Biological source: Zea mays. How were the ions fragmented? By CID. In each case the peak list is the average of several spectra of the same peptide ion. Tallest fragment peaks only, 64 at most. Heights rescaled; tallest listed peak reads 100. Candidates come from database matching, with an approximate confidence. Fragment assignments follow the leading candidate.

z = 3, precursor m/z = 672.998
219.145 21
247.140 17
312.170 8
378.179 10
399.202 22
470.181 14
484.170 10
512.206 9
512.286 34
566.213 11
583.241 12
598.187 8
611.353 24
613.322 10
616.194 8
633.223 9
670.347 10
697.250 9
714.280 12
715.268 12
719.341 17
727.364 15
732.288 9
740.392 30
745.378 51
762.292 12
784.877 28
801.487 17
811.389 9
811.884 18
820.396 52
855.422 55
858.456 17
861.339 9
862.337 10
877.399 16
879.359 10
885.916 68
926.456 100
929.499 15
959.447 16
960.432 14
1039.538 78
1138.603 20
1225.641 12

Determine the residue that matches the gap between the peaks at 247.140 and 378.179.
Observed difference: 131.039. Matching residue: methionine (M). Residue mass: 131.040.

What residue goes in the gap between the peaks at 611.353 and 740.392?
For a gap of 129.039, the match is glutamate (E), with residue mass 129.043.

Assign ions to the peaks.
  312.170 y2 +HR
  399.202 y3 +S
  512.286 y4 +L
  611.353 y5 +V
  740.392 y6 +E
  855.422 y7 +D
  926.456 y8 +A
  1039.538 y9 +I
  1138.603 y10 +V
  1225.641 y11 +S
  613.322 y11^2
  670.347 y12^2 +N
  727.364 y13^2 +N
  784.877 y14^2 +D
  820.396 y15^2 +A
  885.916 y16^2 +M
  959.447 y17^2 +F
  247.140 b2 +VF
  378.179 b3 +M
  879.359 b8
  811.389 y15-H2O^2
  811.884 y15-NH3^2
  877.399 y16-NH3^2
  861.339 b8-H2O
  862.337 b8-NH3
  219.145 a2

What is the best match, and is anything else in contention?
VFMADNNSVIADEVLSHR
How sure: confident

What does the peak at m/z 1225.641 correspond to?
The signal at m/z 1225.641 corresponds to y11, namely the last 11 residues (SVIADEVLSHR), charge 1+.

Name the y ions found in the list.
y2, y3, y4, y5, y6, y7, y8, y9, y10, y11, y12, y13, y14, y15, y16 and y17.

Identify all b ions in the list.
b2, b3 and b8.

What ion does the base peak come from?
The peak at m/z 926.456 is the ion y8, which here means the last 8 residues (ADEVLSHR), charge 1+.